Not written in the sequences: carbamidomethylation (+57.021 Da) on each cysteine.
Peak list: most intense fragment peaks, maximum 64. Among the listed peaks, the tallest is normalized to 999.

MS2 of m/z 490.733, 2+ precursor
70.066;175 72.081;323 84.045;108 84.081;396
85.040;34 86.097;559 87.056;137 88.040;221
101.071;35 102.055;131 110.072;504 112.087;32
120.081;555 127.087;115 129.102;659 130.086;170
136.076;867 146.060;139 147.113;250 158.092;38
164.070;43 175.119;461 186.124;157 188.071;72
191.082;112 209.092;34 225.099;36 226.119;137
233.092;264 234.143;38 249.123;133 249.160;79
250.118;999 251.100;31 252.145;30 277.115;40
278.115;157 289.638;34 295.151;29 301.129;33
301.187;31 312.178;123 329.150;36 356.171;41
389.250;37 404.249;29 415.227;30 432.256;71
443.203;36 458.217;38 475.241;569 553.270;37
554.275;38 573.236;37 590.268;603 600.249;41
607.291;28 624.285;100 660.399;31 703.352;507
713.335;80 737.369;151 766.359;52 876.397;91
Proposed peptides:
1) NYIDYHR [98%]
PTMs: none; Intensity explained: 53%; Cleavages seen: 5 of 6; From protein: Uncharacterized protein (DPMN_060103, A0A9D4HFJ8); Organism: Dreissena polymorpha; Measured neutral mass: 979.451 Da; Order not fixed by the main ion series: N1-Y2
Marked peaks:
70.066;175[?] 72.081;323[?] 84.045;108[?] 84.081;396[?]
85.040;34[?] 86.097;559[immonium L/I] 87.056;137[a1] 88.040;221[immonium D]
101.071;35[?] 102.055;131[?] 110.072;504[immonium H] 112.087;32[immonium R-NH3]
120.081;555[?] 127.087;115[?] 129.102;659[?] 130.086;170[?]
136.076;867[immonium Y] 146.060;139[?] 147.113;250[?] 158.092;38[y1-NH3]
164.070;43[?] 175.119;461[y1] 186.124;157[?] 188.071;72[?]
191.082;112[?] 209.092;34[?] 225.099;36[?] 226.119;137[?]
233.092;264[?] 234.143;38[?] 249.123;133[?] 249.160;79[?]
250.118;999[a2] 251.100;31[?] 252.145;30[?] 277.115;40[?]
278.115;157[b2] 289.638;34[?] 295.151;29[y2-NH3] 301.129;33[internal YH]
301.187;31[?] 312.178;123[y2] 329.150;36[?] 356.171;41[?]
389.250;37[?] 404.249;29[?] 415.227;30[?] 432.256;71[?]
443.203;36[?] 458.217;38[y3-NH3] 475.241;569[y3] 553.270;37[?]
554.275;38[?] 573.236;37[y4-NH3] 590.268;603[y4] 600.249;41[?]
607.291;28[?] 624.285;100[?] 660.399;31[?] 703.352;507[y5]
713.335;80[?] 737.369;151[?] 766.359;52[?] 876.397;91[?]

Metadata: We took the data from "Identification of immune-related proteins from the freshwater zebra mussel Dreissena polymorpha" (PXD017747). The sample is from Dreissena polymorpha. Digestion of the proteins employed trypsin. Instrument for these spectra: Q Exactive HF.